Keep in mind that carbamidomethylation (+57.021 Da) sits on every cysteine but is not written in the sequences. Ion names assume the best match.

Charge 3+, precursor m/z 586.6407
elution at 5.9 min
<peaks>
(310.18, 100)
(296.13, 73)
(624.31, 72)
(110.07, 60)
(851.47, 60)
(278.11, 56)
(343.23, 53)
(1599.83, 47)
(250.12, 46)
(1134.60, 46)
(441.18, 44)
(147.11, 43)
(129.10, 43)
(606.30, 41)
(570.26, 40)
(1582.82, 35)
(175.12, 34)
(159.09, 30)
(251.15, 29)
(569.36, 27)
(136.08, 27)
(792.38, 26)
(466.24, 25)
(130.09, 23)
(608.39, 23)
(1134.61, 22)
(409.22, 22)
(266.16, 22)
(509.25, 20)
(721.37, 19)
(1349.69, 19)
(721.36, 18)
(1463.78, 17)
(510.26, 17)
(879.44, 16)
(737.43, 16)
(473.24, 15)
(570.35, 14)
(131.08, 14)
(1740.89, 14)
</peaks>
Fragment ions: 147.11 -> y_1 +K, 343.23 -> y_3 +PV, 608.39 -> y_5 +HK, 737.43 -> y_6 +E, 851.47 -> y_7 +N, 1134.60 -> y_9 +PW, 1349.69 -> y_11 +TN, 1599.83 -> y_13 +HL, 296.13 -> b_3 +SAH, 409.22 -> b_4 +L, 510.26 -> b_5 +T, 624.31 -> b_6 +N, 721.36 -> b_7 +P, 129.10 -> y_1-H2O, 130.09 -> y_1-NH3, 1582.82 -> y_13-NH3, 606.30 -> b_6-H2O, 131.08 -> a_2, 251.15 -> int HL, 266.16 -> int HK, 466.24 -> int HLTN, 509.25 -> int NEHK, 792.38 -> int PWNEHK, 110.07 -> immonium H, 159.09 -> immonium W
Assignment: SAHLTNPWNEHKPVK
Confidence: confident
Modifications: none
Molecular formula: C79H120N24O22
Error: -0.4 ppm
Cleavages seen: 11 of 14
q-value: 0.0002

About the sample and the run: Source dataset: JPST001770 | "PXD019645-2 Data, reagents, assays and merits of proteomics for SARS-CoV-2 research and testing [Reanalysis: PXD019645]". Digestion of the proteins employed trypsin. These spectra were measured on Orbitrap Fusion Lumos.